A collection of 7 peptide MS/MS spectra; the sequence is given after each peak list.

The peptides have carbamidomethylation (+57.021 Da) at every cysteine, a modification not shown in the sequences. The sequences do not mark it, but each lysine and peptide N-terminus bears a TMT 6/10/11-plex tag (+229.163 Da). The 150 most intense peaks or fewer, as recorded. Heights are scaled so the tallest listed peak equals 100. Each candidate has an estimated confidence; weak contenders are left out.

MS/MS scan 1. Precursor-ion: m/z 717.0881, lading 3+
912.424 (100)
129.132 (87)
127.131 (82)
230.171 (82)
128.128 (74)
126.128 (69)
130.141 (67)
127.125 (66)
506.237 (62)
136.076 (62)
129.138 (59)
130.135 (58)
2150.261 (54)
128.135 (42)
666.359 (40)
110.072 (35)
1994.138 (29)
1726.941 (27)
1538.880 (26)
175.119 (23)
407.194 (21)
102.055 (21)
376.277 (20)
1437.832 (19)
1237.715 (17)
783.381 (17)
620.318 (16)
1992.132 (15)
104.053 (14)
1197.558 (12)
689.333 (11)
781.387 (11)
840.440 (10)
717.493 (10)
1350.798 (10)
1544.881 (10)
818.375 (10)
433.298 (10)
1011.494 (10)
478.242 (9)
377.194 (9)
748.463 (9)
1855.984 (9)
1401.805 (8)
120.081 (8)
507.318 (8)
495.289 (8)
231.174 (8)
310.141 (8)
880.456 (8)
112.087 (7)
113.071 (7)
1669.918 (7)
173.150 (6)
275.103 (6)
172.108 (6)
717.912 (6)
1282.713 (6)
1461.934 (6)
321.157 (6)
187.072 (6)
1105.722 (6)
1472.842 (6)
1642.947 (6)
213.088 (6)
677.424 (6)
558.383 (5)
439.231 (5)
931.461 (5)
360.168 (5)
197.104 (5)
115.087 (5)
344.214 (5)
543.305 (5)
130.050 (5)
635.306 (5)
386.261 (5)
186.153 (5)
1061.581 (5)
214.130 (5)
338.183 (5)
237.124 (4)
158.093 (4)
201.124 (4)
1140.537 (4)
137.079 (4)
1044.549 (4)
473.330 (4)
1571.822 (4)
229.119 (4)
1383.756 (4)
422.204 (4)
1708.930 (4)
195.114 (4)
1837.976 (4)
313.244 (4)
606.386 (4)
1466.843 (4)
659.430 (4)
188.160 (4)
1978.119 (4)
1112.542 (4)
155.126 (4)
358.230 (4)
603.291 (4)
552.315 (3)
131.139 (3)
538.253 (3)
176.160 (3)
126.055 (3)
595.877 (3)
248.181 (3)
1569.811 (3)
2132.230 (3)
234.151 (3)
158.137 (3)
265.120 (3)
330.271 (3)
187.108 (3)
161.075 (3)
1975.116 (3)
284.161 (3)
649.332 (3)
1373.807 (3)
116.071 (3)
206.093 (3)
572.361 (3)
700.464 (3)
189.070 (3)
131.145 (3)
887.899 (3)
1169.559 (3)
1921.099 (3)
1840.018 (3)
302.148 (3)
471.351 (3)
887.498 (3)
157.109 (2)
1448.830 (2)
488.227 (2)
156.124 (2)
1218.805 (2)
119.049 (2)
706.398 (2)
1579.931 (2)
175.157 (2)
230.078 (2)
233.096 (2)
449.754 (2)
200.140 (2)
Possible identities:
1. NTEDEILKAAVMK (prob. 0.90)
Error: -0.4 ppm | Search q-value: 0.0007 | Taxon: Homo sapiens
Explained peaks: reporter = 129.132, reporter = 127.131, whole tag = 230.171, reporter = 128.128, reporter = 126.128, reporter = 130.141, reporter = 127.125, reporter = 129.138, reporter = 130.135, reporter = 128.135, Imm-E = 102.055, y1 = 376.277, Imm-M = 104.053, b4 = 689.333, b5 = 818.375, y5 = 748.463, b8 = 1401.805, y2 = 507.318, whole tag 13C = 231.174, y6 = 1105.722, b9 = 1472.842, b11 = 1642.947, y4 = 677.424, b6 = 931.461, b1 = 344.214, b7 = 1044.549, y3 = 606.386, reporter = 131.139, a8 = 1373.807, reporter = 131.145, b12++ = 887.498, y7 = 1218.805

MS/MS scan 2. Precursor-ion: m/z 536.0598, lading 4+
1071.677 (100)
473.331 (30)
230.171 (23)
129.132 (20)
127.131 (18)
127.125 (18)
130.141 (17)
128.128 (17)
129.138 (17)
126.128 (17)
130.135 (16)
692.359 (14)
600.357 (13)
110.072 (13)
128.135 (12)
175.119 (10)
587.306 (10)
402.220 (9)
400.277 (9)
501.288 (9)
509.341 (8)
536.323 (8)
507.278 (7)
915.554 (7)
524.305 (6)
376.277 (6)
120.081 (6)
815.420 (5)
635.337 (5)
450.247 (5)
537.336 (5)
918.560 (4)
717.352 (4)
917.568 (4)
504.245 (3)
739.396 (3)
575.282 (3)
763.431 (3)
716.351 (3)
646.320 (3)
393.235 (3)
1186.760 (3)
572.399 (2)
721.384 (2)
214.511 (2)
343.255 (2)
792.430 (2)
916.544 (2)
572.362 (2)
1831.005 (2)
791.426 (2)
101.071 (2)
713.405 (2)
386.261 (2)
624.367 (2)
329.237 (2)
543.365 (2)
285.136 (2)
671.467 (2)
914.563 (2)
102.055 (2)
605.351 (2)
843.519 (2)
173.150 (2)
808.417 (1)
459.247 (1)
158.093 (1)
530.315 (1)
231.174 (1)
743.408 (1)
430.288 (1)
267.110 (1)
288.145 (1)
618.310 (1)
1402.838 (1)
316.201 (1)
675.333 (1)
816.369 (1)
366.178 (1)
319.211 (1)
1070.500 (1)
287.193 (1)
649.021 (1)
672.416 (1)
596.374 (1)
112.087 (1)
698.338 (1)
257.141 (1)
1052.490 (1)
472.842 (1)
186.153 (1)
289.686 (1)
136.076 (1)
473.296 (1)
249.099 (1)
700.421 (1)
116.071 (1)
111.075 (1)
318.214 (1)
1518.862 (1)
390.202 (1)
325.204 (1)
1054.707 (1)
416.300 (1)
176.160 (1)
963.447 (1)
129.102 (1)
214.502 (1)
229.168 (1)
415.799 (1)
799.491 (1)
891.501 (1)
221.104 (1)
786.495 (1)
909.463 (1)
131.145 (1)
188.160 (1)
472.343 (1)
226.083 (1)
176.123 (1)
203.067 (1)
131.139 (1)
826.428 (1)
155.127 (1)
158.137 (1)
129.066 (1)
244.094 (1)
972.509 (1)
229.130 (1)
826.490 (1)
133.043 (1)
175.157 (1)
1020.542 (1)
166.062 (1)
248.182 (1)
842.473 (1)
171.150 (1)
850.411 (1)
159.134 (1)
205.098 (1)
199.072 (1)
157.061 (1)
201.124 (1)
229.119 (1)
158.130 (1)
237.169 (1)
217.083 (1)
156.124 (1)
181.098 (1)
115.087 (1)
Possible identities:
1. LGHSDSEDQLKPK (prob. 0.99)
Error: +0.2 ppm | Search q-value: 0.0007 | Taxon: Homo sapiens
Explained peaks: y2 = 473.331, whole tag = 230.171, reporter = 129.132, reporter = 127.131, reporter = 127.125, reporter = 130.141, reporter = 128.128, reporter = 129.138, reporter = 126.128, reporter = 130.135, Imm-H = 110.072, reporter = 128.135, b2 = 400.277, a3 = 509.341, y1 = 376.277, b5 = 739.396, y6 = 1186.760, b5-H2O = 721.384, b1 = 343.255, Imm-Q = 101.071, b4 = 624.367, Imm-E = 102.055, b6-H2O = 808.417, whole tag 13C = 231.174, y8 = 1402.838, b8 = 1070.500, a4 = 596.374, b8-H2O = 1052.490, Imm-H 13C = 111.075, y5-NH3 = 1054.707, y3++ = 415.799, reporter = 131.145, y4++ = 472.343, reporter = 131.139, b6 = 826.428, y2++ = 237.169

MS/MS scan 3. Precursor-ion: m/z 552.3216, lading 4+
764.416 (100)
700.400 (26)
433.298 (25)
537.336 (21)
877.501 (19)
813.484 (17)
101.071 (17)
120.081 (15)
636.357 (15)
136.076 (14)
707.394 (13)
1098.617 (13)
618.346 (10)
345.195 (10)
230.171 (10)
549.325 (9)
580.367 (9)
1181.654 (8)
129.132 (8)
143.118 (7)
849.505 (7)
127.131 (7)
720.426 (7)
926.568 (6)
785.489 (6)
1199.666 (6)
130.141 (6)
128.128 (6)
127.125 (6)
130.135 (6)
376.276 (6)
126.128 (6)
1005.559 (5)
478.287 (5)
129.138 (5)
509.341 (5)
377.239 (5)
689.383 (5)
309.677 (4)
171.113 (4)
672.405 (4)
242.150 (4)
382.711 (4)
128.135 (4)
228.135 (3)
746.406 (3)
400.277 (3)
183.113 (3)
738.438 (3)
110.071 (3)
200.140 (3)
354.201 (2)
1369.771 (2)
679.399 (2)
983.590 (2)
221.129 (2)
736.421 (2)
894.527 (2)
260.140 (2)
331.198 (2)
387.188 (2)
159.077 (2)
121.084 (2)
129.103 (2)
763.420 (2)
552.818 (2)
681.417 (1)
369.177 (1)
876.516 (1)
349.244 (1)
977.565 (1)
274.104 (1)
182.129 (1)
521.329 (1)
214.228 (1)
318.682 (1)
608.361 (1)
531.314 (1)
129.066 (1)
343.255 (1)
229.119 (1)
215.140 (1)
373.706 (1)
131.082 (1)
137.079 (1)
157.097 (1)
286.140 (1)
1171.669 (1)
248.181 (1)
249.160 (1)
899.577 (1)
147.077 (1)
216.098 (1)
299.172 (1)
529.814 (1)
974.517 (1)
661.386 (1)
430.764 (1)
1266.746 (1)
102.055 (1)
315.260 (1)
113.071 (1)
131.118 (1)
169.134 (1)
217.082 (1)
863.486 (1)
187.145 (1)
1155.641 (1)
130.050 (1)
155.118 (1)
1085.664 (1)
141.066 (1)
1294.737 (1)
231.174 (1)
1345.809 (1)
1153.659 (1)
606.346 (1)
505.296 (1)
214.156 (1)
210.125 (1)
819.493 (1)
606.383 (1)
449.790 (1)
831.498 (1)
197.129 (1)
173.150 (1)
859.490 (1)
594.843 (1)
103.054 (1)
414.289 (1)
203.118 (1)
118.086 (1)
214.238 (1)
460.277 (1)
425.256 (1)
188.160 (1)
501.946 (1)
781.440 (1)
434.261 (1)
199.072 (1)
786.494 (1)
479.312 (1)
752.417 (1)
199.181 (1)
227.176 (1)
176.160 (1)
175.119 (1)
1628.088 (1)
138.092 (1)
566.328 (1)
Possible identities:
1. IGHYILGDTLGVGTFGK (prob. 0.99)
Error: +0.4 ppm | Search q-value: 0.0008 | Taxon: Homo sapiens
Explained peaks: b4 = 700.400, y2 = 433.298, b3 = 537.336, y7-NH3 = 877.501, b5 = 813.484, Imm-F = 120.081, Imm-Y = 136.076, b8 = 1098.617, whole tag = 230.171, y3 = 580.367, b9-H2O = 1181.654, reporter = 129.132, int(LG-CO) = 143.118, reporter = 127.131, y5-H2O = 720.426, b6 = 926.568, a5 = 785.489, b9 = 1199.666, reporter = 130.141, reporter = 128.128, reporter = 127.125, reporter = 130.135, y1 = 376.276, reporter = 126.128, reporter = 129.138, a3 = 509.341, int(LG) = 171.113, a4 = 672.405, reporter = 128.135, b2 = 400.277, y5 = 738.438, Imm-H = 110.071, b11 = 1369.771, b7 = 983.590, y7 = 894.527, int(LGDT) = 387.188, int(GT) = 159.077, Imm-F 13C = 121.084, int(GV-CO) = 129.103, y4 = 681.417, y7-H2O = 876.516, int(GDT) = 274.104, b1 = 343.255, int(TL) = 215.140, int(GT-CO) = 131.082, Imm-Y 13C = 137.079, int(GV) = 157.097, int(LGD) = 286.140, a9 = 1171.669, a1 = 315.260, int(DT) = 217.082, int(TL-CO) = 187.145, int(GT-H2O) = 141.066, b10-H2O = 1294.737, whole tag 13C = 231.174, y6-H2O = 819.493, int(TL-H2O) = 197.129, int(DT-H2O) = 199.072, a5 13C = 786.494, int(IL-CO) = 199.181, int(IL) = 227.176

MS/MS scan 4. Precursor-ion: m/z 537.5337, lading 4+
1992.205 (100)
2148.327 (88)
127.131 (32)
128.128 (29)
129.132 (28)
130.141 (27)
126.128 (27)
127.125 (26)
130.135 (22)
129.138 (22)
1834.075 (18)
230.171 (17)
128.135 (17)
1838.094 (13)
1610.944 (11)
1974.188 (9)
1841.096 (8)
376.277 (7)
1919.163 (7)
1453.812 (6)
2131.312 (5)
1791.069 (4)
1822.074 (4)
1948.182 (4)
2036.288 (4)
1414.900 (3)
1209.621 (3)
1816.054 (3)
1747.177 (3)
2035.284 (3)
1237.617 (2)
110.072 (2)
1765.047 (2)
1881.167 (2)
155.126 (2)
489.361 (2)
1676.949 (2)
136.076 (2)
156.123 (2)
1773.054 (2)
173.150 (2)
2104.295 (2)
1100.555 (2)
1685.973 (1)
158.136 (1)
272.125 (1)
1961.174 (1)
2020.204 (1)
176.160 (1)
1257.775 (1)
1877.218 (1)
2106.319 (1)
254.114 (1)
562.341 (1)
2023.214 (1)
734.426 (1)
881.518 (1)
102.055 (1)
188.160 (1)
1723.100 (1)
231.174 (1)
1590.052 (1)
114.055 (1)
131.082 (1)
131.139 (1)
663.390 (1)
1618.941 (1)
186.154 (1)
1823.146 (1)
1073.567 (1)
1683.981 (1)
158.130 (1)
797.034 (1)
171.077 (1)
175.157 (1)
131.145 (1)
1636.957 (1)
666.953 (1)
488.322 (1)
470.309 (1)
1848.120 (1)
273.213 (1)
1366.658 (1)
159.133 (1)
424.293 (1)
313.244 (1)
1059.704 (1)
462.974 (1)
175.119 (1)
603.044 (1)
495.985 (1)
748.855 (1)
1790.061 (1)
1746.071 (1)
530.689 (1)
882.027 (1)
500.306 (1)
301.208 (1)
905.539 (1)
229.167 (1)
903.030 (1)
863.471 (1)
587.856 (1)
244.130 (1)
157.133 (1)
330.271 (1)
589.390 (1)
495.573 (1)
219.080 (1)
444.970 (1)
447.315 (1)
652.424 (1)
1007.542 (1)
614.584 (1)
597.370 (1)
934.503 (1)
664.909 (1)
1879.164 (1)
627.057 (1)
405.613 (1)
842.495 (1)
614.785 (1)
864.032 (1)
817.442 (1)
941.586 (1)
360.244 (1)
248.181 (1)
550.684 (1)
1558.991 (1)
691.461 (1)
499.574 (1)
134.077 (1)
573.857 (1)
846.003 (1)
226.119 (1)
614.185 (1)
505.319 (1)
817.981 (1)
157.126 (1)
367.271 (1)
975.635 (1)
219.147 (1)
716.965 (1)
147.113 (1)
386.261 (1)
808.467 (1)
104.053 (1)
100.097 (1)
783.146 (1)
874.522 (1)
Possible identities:
1. EEQAQREHEEYLK (prob. 0.90)
Error: -0.2 ppm | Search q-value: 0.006 | Taxon: Homo sapiens
Explained peaks: reporter = 127.131, reporter = 128.128, reporter = 129.132, reporter = 130.141, reporter = 126.128, reporter = 127.125, reporter = 130.135, reporter = 129.138, whole tag = 230.171, reporter = 128.135, y1 = 376.277, a8 = 1209.621, b8 = 1237.617, Imm-H = 110.072, y2 = 489.361, Imm-Y = 136.076, b7 = 1100.555, Imm-E = 102.055, whole tag 13C = 231.174, reporter = 131.139, reporter = 131.145, b9 = 1366.658, y3 = 652.424

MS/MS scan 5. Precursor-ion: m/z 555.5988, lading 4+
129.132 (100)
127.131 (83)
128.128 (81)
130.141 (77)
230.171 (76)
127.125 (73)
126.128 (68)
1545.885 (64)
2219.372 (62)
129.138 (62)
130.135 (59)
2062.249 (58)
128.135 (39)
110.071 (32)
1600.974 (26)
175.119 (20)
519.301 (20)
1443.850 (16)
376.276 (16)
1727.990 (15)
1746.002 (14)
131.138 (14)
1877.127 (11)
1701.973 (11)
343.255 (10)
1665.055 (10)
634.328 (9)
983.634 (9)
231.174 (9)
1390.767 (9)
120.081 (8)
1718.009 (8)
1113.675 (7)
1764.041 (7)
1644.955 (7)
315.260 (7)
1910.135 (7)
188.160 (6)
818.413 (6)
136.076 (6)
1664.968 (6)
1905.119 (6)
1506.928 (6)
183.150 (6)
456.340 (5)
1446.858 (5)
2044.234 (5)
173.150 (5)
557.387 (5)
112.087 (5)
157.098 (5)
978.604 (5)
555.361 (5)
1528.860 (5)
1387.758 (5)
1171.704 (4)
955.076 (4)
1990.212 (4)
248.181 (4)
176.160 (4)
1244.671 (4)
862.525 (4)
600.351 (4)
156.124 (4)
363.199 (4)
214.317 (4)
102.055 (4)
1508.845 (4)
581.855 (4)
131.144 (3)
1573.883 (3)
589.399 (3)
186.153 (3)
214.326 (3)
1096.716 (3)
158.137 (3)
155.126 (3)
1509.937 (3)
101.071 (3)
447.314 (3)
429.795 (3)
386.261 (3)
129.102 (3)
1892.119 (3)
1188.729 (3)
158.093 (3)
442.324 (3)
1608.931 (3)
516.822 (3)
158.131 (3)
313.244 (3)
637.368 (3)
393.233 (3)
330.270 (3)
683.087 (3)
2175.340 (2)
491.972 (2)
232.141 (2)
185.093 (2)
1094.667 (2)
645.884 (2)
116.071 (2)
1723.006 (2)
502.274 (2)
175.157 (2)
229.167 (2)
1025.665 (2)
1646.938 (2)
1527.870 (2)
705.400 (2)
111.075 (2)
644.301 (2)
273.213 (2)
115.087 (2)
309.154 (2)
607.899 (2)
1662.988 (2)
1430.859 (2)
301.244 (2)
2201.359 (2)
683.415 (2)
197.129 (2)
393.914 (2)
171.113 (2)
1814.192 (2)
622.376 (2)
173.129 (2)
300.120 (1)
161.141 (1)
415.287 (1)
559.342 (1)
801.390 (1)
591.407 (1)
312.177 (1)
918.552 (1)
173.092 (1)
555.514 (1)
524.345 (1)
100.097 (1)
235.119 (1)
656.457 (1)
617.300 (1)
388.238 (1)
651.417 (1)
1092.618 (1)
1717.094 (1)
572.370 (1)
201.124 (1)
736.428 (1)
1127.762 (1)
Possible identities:
1. LLTVNKSSLSEKGR (prob. 0.90)
Error: +2.0 ppm | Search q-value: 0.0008 | Taxon: Homo sapiens
Explained peaks: reporter = 129.132, reporter = 127.131, reporter = 128.128, reporter = 130.141, whole tag = 230.171, reporter = 127.125, reporter = 126.128, precursor = 2219.372, reporter = 129.138, reporter = 130.135, reporter = 128.135, y1 = 175.119, reporter = 131.138, y13 = 1877.127, b1 = 343.255, whole tag 13C = 231.174, y12 = 1764.041, a1 = 315.260, b2 = 456.340, b3 = 557.387, Imm-R-NH3 = 112.087, Imm-E = 102.055, reporter = 131.144, y3 = 589.399, y1-NH3 = 158.093, y2 = 232.141, b7++ = 607.899, y11 = 1662.988, y6 = 918.552, b4 = 656.457, b8++ = 651.417, y8 = 1092.618, y3-NH3 = 572.370, b6 = 1127.762

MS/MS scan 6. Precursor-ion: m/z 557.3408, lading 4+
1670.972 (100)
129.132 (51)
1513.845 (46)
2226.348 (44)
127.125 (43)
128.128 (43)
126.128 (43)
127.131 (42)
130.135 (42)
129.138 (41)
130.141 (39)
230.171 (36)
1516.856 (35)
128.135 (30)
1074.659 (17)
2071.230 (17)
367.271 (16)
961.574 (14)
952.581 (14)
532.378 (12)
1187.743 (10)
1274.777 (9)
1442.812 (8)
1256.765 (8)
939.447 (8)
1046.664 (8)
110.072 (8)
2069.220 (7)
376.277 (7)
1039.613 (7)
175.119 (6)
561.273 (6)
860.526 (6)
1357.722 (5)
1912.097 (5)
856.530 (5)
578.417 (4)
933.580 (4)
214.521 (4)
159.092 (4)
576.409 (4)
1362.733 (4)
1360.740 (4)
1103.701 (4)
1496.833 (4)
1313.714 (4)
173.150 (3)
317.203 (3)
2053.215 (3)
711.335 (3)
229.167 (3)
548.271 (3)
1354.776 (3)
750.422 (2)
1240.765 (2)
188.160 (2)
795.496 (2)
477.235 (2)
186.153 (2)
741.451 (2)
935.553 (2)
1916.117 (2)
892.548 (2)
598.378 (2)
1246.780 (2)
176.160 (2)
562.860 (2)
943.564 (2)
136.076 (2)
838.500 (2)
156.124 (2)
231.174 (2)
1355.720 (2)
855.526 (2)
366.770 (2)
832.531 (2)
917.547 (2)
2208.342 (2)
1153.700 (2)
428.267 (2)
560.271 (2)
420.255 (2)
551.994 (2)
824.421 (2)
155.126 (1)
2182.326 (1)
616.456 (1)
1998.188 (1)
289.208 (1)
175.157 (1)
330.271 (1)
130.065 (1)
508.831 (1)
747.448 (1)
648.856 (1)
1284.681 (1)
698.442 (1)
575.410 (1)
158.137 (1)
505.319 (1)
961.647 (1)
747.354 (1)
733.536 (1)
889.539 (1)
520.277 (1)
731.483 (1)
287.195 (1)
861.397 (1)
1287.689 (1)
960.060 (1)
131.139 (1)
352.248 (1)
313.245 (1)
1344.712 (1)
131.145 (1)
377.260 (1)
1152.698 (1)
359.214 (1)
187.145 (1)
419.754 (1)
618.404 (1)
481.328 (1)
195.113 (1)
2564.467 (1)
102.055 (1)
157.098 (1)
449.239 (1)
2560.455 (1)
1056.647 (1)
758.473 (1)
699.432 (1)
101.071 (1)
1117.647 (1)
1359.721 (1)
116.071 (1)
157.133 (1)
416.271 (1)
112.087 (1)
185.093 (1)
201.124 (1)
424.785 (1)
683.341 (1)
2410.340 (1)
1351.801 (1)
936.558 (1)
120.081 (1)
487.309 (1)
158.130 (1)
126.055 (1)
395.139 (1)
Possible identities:
1. GKSETILSPPPEKR (prob. 0.99)
Error: -0.5 ppm | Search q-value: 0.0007 | Taxon: Homo sapiens
Explained peaks: reporter = 129.132, precursor = 2226.348, reporter = 127.125, reporter = 128.128, reporter = 126.128, reporter = 127.131, reporter = 130.135, reporter = 129.138, reporter = 130.141, whole tag = 230.171, reporter = 128.135, b6 = 1074.659, b5 = 961.574, y6 = 952.581, y2 = 532.378, b7 = 1187.743, b8 = 1274.777, b8-H2O = 1256.765, a6 = 1046.664, y7 = 1039.613, y1 = 175.119, b4 = 860.526, a5 = 933.580, y4-NH3 = 741.451, y6-NH3 = 935.553, a8 = 1246.780, b5-H2O = 943.564, y5-NH3 = 838.500, whole tag 13C = 231.174, y5 = 855.526, a4 = 832.531, y5++ = 428.267, a2 = 616.456, b3 = 731.483, b1 = 287.195, reporter = 131.139, reporter = 131.145, y8 = 1152.698, y5-NH3++ = 419.754, Imm-E = 102.055, b6-H2O = 1056.647, y4 = 758.473, Imm-R-NH3 = 112.087, y6-NH3 13C = 936.558

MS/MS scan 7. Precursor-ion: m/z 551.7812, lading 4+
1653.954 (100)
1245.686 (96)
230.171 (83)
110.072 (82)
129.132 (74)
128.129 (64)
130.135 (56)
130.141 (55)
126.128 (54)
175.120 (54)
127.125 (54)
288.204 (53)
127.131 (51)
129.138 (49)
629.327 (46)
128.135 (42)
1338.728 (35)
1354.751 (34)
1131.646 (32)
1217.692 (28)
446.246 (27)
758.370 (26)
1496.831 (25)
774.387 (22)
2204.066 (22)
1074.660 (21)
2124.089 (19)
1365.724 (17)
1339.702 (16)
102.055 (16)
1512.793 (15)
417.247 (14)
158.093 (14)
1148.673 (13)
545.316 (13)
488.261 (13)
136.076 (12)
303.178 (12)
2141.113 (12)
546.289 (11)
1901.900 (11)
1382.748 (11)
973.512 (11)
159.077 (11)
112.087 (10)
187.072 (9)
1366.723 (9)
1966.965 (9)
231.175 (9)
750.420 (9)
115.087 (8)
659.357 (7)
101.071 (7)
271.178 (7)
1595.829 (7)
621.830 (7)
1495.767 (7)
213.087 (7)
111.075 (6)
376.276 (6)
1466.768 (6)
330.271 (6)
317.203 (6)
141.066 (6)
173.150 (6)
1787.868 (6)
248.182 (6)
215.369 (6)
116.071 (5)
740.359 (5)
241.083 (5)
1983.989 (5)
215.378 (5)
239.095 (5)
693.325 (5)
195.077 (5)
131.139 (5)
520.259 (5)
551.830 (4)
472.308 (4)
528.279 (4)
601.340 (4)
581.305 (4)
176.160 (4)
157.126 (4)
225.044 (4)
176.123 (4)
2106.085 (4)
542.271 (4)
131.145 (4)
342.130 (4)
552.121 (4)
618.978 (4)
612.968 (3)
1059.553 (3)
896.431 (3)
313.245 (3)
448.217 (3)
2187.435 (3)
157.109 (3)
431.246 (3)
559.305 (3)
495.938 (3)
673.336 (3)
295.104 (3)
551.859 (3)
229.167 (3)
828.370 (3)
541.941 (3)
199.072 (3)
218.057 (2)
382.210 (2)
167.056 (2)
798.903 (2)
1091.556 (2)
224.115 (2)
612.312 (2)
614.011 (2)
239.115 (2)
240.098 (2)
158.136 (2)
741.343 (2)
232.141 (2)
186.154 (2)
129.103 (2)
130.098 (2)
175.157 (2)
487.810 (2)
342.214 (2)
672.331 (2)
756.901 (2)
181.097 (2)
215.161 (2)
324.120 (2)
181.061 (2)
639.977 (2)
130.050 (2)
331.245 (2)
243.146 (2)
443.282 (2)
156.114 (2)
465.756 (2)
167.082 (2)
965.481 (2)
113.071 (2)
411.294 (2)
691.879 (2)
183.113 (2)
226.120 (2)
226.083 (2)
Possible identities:
1. SEVNDKNHEM[+15.9949]EEIR (prob. 0.99)
Error: +0.5 ppm | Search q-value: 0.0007 | Taxon: Homo sapiens
Explained peaks: b7 = 1245.686, whole tag = 230.171, Imm-H = 110.072, reporter = 129.132, reporter = 128.129, reporter = 130.135, reporter = 130.141, reporter = 126.128, y1 = 175.120, reporter = 127.125, y2 = 288.204, reporter = 127.131, reporter = 129.138, y5-CH4SO = 629.327, reporter = 128.135, a8 = 1354.751, b6 = 1131.646, a7 = 1217.692, b2 = 446.246, y6-CH4SO = 758.370, b5 = 774.387, b8-NH3 = 1365.724, Imm-E = 102.055, y3 = 417.247, y1-NH3 = 158.093, b3 = 545.316, y4 = 546.289, b8 = 1382.748, Imm-R-NH3 = 112.087, y9-CH4SO = 1366.723, whole tag 13C = 231.175, b4 = 659.357, y2-NH3 = 271.178, Imm-H 13C = 111.075, b1 = 317.203, b11 = 1787.868, y5 = 693.325, reporter = 131.139, y4-H2O = 528.279, y1 13C = 176.123, reporter = 131.145, y1-H2O = 157.109, b8++ = 691.879

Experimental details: Taxonomy: Homo sapiens. Digestion: trypsin. Measurements were performed with Q Exactive HF-X as the instrument. Note that fragments of known charge are reported as if singly charged.